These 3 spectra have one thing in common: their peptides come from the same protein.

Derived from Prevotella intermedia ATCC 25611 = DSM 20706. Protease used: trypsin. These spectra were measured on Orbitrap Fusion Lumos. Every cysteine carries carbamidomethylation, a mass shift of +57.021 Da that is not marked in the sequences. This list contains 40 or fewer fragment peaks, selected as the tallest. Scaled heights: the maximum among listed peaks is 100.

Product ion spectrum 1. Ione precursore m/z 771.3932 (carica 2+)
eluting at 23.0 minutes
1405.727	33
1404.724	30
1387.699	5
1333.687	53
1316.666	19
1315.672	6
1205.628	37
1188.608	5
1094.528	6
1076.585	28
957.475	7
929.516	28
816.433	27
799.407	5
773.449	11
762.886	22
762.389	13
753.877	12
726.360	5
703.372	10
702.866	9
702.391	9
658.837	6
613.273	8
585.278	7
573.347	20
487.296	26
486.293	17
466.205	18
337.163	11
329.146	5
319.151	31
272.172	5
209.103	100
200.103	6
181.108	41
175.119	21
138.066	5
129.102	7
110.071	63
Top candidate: HAQEFLNEGNKVR (very strong)
Fragment ions: 110.071 = imm. H, 175.119 = y1, 181.108 = a2, 200.103 = internal-AQ, 209.103 = b2, 319.151 = b3-H2O, 329.146 = internal-AQE, 337.163 = b3, 466.205 = b4, 573.347 = y5, 585.278 = a5, 613.273 = b5, 658.837 = y11-NH3(2+), 702.391 = y6, 702.866 = y12(2+), 703.372 = y12(2+) iso1, 726.360 = b6, 762.389 = prec-H2O(2+), 762.886 = prec-NH3(2+), 799.407 = y7-NH3, 816.433 = y7, 929.516 = y8, 1076.585 = y9, 1188.608 = y10-NH3, 1205.628 = y10, 1315.672 = y11-H2O, 1316.666 = y11-NH3, 1333.687 = y11, 1387.699 = y12-NH3, 1404.724 = y12, 1405.727 = y12 iso1

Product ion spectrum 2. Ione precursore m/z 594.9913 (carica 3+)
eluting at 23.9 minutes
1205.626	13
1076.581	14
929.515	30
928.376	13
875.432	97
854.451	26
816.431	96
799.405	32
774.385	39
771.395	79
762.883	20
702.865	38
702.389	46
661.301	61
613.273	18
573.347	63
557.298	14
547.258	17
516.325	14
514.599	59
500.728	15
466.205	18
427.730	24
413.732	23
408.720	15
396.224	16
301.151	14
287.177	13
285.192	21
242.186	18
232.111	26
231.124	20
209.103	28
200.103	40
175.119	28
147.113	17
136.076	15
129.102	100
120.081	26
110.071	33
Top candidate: LKHAQEFLNEGNKVR (very strong)
Fragment ions: 110.071 = imm. H, 120.081 = imm. F, 175.119 = y1, 209.103 = internal-HA, 242.186 = b2, 287.177 = y5(2+), 408.720 = y7(2+), 427.730 = b7(2+), 466.205 = internal-HAQE, 514.599 = y13(3+), 516.325 = y4, 557.298 = y14(3+), 573.347 = y5, 702.389 = y6, 702.865 = y12(2+), 762.883 = y13-NH3(2+), 771.395 = y13(2+), 799.405 = y7-NH3, 816.431 = y7, 854.451 = b7, 929.515 = y8, 1076.581 = y9, 1205.626 = y10
Looks chimeric with: AGAITINSNNGR, 2+, precursor 594.31. Ions: 200.103 = b3, 547.258 = y5, 661.301 = y6, 774.385 = y7, 875.432 = y8

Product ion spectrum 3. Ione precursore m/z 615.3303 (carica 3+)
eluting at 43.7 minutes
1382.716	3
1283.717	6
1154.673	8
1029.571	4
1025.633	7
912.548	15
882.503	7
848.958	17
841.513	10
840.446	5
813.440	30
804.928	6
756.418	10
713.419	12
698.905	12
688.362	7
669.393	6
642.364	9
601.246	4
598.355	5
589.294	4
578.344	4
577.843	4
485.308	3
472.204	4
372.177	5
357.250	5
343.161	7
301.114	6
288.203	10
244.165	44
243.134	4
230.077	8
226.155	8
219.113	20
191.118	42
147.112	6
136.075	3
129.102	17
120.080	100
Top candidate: FANDLEELAKVEQLPK (very strong)
Fragment ions: 120.080 = imm. F, 129.102 = y1-H2O, 147.112 = y1, 191.118 = a2, 219.113 = b2, 226.155 = y2-H2O, 230.077 = internal-ND, 243.134 = internal-LE, 244.165 = y2, 301.114 = internal-AND, 343.161 = internal-NDL, 357.250 = y3, 372.177 = internal-LEE, 472.204 = internal-NDLE, 485.308 = y4, 577.843 = y10(2+), 578.344 = y10(2+) iso1, 642.364 = y11(2+), 698.905 = y12(2+), 713.419 = y6, 756.418 = y13(2+), 804.928 = y14-NH3(2+), 813.440 = y14(2+), 841.513 = y7, 848.958 = y15(2+), 912.548 = y8, 1025.633 = y9, 1154.673 = y10, 1283.717 = y11

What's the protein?
Translation initiation factor IF-3 (infC, A0A0H5B156).

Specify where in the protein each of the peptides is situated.
LKHAQEFLNEGNKVR (106-120), HAQEFLNEGNKVR (108-120), FANDLEELAKVEQLPK (143-158).

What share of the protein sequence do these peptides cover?
The coverage comes to 31 of 229 residues, or 14%.